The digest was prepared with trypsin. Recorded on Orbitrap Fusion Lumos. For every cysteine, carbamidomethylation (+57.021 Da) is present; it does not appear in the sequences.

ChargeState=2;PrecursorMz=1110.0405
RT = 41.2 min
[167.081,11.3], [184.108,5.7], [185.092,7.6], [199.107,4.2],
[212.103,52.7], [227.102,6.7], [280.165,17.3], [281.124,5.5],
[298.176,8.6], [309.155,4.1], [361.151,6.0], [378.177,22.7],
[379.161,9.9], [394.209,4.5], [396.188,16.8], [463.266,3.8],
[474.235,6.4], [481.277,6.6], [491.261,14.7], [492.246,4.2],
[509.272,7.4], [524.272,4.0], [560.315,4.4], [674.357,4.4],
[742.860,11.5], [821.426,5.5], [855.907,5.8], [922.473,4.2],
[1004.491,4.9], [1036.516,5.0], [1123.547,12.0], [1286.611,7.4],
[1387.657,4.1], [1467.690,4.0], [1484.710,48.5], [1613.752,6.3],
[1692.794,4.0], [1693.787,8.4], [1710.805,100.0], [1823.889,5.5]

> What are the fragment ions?
560.315 (y6), 674.357 (y7 +N), 821.426 (y8 +F), 922.473 (y9 +T), 1036.516 (y10 +N), 1123.547 (y11 +S), 1286.611 (y12 +Y), 1387.657 (y13 +T), 1484.710 (y14 +P), 742.860 (y14++), 1613.752 (y15 +E), 1710.805 (y16 +P), 855.907 (y16++), 1823.889 (y17 +L), 1004.491 (y19++ +PS), 212.103 (b2 +PN), 309.155 (b3 +P), 396.188 (b4 +S), 509.272 (b5 +L), 1467.690 (y14-NH3), 1692.794 (y16-H2O), 1693.787 (y16-NH3), 378.177 (b4-H2O), 379.161 (b4-NH3), 491.261 (b5-H2O), 492.246 (b5-NH3), 184.108 (a2), 481.277 (a5), 167.081 (PS-H2O internal), 185.092 (PS internal), 199.107 (PT internal), 227.102 (PE internal), 280.165 (PSL-H2O internal), 298.176 (PSL internal), 524.272 (PSLPE internal)

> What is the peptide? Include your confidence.
PNPSLPEPTYSNTFNGTGGIR
Posterior probability: 0.98

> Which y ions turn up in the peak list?
y6, y7, y8, y9, y10, y11, y12, y13, y14, y15, y16, y17 and y19.